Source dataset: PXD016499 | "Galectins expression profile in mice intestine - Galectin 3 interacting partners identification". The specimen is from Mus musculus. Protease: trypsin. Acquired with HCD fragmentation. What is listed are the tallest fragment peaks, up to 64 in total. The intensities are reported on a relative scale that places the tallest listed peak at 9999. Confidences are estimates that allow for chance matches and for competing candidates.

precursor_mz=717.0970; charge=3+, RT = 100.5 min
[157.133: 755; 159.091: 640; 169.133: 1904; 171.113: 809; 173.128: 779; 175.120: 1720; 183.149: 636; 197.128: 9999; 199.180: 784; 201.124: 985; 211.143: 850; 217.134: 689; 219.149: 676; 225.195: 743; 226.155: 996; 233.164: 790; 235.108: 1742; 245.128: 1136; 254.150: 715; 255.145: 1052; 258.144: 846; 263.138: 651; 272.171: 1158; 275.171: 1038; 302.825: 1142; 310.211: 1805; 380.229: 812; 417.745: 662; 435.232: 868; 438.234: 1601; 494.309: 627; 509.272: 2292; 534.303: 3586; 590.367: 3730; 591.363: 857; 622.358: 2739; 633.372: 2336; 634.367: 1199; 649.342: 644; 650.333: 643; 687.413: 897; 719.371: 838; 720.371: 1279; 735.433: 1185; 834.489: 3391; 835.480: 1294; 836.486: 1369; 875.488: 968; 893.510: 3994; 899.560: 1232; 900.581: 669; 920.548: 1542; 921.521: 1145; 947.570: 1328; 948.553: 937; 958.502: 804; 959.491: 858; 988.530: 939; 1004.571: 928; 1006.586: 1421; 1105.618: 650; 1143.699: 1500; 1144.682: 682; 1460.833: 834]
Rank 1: (+26.02)-LGIPGPKPLPFLGTILAYQK
Conf.: 85%
Other possibilities: anything else (prob. 15%)
Mods: an acetaldehyde adduct on the N-terminus
Monoisotopic mass: 2148.2711 Da
Share of listed intensity explained: 58%
Protein's organism: Mus musculus
Observed mass: 2148.269 Da
Labelled peaks: 169.133 a2 | 171.113 int(GI) | 183.149 int(IP-CO) | 197.128 b2 | 211.143 int(IP) | 217.134 int(PF-CO) | 226.155 int(PK) | 235.108 int(AY) | 245.128 int(PF) | 258.144 y2-NH3 | 275.171 y2 | 310.211 b3 | 380.229 int(PGPK) | 438.234 y3 | 509.272 y4 | 590.367 int(PGPKPL) | 622.358 y5 | 735.433 y6 | 834.489 y15-H2O++ | 836.486 y7 | 875.488 y8-H2O | 893.510 y8 | 899.560 b9 | 920.548 y17++ | 1006.586 y9 | 1143.699 b11 | 1460.833 y13